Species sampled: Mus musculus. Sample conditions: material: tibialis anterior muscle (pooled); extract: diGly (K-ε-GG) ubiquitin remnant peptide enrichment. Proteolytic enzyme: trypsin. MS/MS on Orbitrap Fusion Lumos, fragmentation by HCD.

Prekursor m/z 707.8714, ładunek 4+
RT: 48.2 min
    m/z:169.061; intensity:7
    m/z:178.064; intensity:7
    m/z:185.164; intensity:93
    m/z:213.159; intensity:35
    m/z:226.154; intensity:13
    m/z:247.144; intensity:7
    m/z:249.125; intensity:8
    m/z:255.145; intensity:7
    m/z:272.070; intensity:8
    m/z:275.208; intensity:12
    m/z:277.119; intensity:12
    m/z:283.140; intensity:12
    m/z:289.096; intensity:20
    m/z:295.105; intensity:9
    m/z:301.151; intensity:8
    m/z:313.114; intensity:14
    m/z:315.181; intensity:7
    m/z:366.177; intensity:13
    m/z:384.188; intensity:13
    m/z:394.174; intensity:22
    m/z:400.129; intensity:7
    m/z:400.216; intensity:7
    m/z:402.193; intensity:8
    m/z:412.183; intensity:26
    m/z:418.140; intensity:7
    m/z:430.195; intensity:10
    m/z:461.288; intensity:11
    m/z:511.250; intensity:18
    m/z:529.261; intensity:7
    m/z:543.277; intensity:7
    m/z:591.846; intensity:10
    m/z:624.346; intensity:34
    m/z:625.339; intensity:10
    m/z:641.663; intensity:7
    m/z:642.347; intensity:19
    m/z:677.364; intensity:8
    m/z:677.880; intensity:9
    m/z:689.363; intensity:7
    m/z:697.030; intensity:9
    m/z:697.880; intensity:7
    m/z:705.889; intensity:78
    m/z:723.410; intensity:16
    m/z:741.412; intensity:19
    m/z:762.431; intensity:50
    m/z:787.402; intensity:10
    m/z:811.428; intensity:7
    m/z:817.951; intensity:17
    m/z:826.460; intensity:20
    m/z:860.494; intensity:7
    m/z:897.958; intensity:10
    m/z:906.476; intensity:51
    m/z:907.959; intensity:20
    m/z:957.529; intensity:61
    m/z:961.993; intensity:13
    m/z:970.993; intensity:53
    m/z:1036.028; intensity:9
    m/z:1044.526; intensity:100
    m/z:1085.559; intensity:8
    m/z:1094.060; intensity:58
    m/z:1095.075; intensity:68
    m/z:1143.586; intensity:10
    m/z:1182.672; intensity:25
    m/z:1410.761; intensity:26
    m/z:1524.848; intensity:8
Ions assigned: y2 275.21; y3 461.29; y4 624.35; y5 723.41; y6 860.49; y7 957.53; y9 1182.67; y9^2 591.85; y11^2 677.36; y12 1410.76; y12^2 705.89; y13^2 762.43; y14^2 826.46; y15^2 906.48; y16^2 970.99; y17^2 1044.53; y18^2 1094.06; y19^2 1143.59; b2 213.16; b6 543.28; b7 642.35; b8 741.41; y14-NH3^2 817.95; y15-NH3^2 897.96; y16-H2O^2 961.99; y17-NH3^2 1036.03; y18-NH3^2 1085.56; a2 185.16; int PK 226.15; int VF 247.14; int FE-CO 249.13; int FE 277.12; int C[+57.0215]Q 289.10; int GGSV 301.15; int WK 315.18; int EC[+57.0215]Q-H2O 400.13; int EC[+57.0215]Q 418.14; int PHVYWK 811.43
Top candidate: LVEGGSVVFEC[+57.0215]QIGGNPKPHVYWKK
Match confidence: firm
Other candidates: -
Calculated mass: 2827.4480 Da | Mass error: +3.0 ppm | Neutral mass: 2827.456 Da | Order not shown by the fragments: L1-V2, E3-S6, G15-N16, P17-K18